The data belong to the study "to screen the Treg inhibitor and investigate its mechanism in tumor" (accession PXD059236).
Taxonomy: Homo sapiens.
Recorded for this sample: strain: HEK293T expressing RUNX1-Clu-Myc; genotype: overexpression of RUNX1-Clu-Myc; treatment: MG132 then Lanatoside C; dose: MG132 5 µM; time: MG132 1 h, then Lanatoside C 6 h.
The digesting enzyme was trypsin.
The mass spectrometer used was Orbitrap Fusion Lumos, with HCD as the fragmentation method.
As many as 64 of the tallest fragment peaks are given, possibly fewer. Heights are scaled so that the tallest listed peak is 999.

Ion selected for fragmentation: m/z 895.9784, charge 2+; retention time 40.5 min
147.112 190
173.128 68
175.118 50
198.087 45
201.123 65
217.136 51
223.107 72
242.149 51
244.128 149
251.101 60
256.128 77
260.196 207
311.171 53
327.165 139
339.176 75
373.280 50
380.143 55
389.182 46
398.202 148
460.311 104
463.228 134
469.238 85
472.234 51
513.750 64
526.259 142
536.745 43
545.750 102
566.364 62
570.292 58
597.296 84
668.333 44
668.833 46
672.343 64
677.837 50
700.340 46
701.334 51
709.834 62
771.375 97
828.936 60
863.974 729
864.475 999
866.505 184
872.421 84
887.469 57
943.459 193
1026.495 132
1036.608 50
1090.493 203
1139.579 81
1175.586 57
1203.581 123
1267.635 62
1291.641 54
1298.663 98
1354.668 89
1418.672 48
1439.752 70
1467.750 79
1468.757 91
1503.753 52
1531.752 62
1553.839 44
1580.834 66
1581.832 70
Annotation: 147.112 [y1+], 244.128 [int ATA], 260.196 [y2+], 339.176 [b3+], 373.280 [y3+], 389.182 [int M[+15.9949]LQ], 460.311 [y4+], 463.228 [b9-H2O++], 472.234 [b9++], 536.745 [b10-H2O++], 545.750 [b10++], 672.343 [a6+], 700.340 [b6+], 709.834 [b13++], 771.375 [b7+], 863.974 [precursor-CH4SO++], 864.475 [precursor-CH4SO++ M+1], 872.421 [b8+], 943.459 [b9+], 1026.495 [b10-CH4SO+], 1090.493 [b10+], 1139.579 [b11-CH4SO+], 1175.586 [a11+], 1203.581 [b11+], 1267.635 [b12-CH4SO+], 1354.668 [b13-CH4SO+], 1418.672 [b13+], 1467.750 [b14-CH4SO+], 1468.757 [b14-CH4SO+ M+1], 1503.753 [a14+], 1531.752 [b14+], 1580.834 [b15-CH4SO+], 1581.832 [b15-CH4SO+ M+1]
Best hit: [-17.0265]-QARPTYATAM[+15.9949]LQSLLK, almost certain, 99%
Modified residues: cyclisation to pyroglutamate on the N-terminus and oxidation on M10 | Monoisotopic mass: 1789.9397 Da | Mass error: +1.4 ppm | Backbone bonds with an ion: 11 of 15 | Protein: Unconventional myosin-VI (MYO6, Q9UM54) | Residues whose order the peaks leave open: Q1-R3, P4-Y6